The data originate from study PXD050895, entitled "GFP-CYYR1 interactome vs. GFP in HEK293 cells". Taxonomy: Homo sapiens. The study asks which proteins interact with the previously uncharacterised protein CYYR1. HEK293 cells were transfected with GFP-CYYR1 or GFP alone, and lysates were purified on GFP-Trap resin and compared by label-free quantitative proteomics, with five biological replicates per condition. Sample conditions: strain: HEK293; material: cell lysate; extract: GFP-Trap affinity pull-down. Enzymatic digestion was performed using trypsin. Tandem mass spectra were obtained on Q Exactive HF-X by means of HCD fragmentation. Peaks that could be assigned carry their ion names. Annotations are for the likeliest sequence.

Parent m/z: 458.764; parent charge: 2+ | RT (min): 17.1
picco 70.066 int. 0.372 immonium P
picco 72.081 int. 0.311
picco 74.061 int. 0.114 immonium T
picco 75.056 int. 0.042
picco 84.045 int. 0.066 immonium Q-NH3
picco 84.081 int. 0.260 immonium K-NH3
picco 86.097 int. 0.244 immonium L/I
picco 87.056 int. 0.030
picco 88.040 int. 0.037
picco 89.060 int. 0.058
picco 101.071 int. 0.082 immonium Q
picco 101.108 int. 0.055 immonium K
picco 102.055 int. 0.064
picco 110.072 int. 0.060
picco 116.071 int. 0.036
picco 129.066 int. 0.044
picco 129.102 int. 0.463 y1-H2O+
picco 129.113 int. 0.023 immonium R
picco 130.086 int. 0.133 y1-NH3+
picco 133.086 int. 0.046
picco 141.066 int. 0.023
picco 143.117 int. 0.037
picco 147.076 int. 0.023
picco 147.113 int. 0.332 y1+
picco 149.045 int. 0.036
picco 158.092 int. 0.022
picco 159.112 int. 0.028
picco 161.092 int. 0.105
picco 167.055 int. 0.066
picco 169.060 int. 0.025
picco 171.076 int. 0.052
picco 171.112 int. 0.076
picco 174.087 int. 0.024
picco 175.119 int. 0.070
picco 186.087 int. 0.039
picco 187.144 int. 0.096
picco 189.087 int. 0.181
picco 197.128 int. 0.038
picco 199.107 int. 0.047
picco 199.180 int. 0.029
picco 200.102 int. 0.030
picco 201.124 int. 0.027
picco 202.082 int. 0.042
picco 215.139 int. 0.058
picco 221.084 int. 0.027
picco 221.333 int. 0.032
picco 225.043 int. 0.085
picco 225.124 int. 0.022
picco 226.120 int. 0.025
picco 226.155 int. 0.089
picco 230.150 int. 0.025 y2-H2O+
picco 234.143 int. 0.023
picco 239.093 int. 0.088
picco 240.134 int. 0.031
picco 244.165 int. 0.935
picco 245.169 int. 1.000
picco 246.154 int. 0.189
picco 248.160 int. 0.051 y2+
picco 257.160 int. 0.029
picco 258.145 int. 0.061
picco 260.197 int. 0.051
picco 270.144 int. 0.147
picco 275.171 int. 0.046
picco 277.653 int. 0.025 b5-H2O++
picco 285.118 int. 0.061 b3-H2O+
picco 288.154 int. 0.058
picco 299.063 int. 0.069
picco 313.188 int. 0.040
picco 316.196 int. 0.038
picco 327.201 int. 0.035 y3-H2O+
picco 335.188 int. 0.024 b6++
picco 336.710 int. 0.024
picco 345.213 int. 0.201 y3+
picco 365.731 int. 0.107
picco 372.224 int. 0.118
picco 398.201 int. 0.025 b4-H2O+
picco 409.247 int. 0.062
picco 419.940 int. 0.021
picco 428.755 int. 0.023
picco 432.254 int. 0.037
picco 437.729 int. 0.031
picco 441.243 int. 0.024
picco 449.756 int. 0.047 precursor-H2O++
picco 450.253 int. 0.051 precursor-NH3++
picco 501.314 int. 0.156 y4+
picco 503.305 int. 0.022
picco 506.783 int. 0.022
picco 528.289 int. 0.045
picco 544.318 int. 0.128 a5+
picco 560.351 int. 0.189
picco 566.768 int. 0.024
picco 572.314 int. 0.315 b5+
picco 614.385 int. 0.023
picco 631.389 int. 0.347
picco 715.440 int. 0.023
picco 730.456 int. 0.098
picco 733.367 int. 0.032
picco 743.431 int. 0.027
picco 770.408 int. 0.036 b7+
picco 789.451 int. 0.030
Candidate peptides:
1) SQSLRPTK 65%
Measured neutral mass: 915.513 Da